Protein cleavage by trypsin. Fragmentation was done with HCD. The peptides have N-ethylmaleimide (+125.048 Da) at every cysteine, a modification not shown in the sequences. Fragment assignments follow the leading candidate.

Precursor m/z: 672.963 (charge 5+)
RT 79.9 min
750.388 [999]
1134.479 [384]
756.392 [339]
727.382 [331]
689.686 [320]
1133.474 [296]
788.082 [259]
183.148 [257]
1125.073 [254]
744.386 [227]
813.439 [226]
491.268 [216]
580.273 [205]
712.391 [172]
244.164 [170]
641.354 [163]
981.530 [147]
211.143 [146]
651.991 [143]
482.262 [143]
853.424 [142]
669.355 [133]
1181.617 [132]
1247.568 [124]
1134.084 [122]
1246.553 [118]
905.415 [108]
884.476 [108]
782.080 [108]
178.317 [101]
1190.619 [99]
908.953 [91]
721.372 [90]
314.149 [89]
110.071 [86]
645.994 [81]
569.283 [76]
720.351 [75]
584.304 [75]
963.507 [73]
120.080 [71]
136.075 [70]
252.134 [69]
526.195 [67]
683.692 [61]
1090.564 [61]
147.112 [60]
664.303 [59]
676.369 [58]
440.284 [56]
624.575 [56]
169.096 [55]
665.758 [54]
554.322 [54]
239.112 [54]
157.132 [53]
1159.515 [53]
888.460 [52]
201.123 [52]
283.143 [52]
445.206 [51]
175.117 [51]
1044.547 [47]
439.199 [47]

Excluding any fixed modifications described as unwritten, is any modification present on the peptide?
None to report.

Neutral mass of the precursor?
Take the m/z, subtract 1.00728, multiply what remains by 5, and you get 3359.779 Da.

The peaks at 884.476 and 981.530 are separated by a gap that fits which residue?
They sit 97.054 apart, and that matches proline (P) (residue mass 97.053).

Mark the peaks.
110.07 → H immonium
120.08 → F immonium
147.11 → y1
169.10 → internal PA
183.15 → internal LP-28
201.12 → internal SL
211.14 → internal LP
239.11 → b2
244.16 → y2
440.28 → y4
482.26 → y10-18^2
491.27 → y10^2
554.32 → y5
584.30 → b11^2
641.35 → y6
651.99 → b18^3
669.36 → prec-18^5
689.69 → b19^3
712.39 → y7
727.38 → b20^3
756.39 → b21^3
813.44 → y8
884.48 → y9
908.95 → b17^2
963.51 → y10-18
981.53 → y10
1090.56 → b20^2
1125.07 → b21-18^2
1134.08 → b21^2
1181.62 → b22-18^2
1190.62 → b22^2

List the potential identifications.
HTTLRPTTATSFSSSLQHLLSLPATASNPVPK - confident

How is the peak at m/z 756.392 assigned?
Peak at m/z 756.392, assigned b21^3: the first 21 residues (HTTLRPTTATSFSSSLQHLLS), charge 3+.

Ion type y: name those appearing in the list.
y1, y2, y4, y5, y6, y7, y8, y9 and y10.